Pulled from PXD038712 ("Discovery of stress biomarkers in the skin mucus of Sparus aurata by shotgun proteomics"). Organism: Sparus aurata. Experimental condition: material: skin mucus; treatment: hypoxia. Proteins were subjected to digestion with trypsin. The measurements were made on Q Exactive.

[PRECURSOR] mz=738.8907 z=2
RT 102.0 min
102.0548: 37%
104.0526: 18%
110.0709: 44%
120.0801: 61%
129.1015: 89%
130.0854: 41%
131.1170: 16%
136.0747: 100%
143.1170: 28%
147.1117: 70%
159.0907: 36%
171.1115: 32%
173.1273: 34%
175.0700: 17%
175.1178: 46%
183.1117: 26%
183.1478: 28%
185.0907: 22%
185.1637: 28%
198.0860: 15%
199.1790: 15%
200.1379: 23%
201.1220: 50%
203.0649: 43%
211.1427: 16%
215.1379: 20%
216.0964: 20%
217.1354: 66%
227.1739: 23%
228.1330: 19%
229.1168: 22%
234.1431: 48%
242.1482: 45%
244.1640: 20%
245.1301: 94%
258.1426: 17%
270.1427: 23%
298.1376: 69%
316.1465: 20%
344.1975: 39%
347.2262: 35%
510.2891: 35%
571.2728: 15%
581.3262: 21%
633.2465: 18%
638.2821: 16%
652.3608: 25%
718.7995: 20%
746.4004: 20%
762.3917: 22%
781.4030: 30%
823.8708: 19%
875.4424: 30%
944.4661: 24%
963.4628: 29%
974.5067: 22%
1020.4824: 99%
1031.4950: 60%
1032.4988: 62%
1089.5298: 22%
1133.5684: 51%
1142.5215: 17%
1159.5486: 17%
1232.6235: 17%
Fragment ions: 175.1178 y1 +R, 762.3917 y8, 963.4628 y11 +GGS, 1020.4824 y12 +G, 1133.5684 y13 +L, 1232.6235 y14 +V, 245.1301 b2 +ML, 344.1975 b3 +V, 217.1354 a2, 228.1330 internal LGG, 242.1482 internal GIA, 104.0526 imm M
Sequence: MLVLGGGSGGIAMSAR (confidence 90%)
Mods: none; Calculated mass: 1475.7589 Da; Precursor error: +5.4 ppm; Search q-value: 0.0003; Protein's organism: Sparus aurata; Measured neutral mass: 1475.767 Da; Order not fixed by the main ion series: M1-L2, G6-S8, G9-A15
Likely also present: DSLQSYEAAYLSK (2+), giving 147.1117 y1, 203.0649 b2, 234.1431 y2, 316.1465 b3, 347.2262 y3, 510.2891 y4, 581.3262 y5, 652.3608 y6, 781.4030 y7, 944.4661 y8, 1031.4950 y9, 1159.5486 y10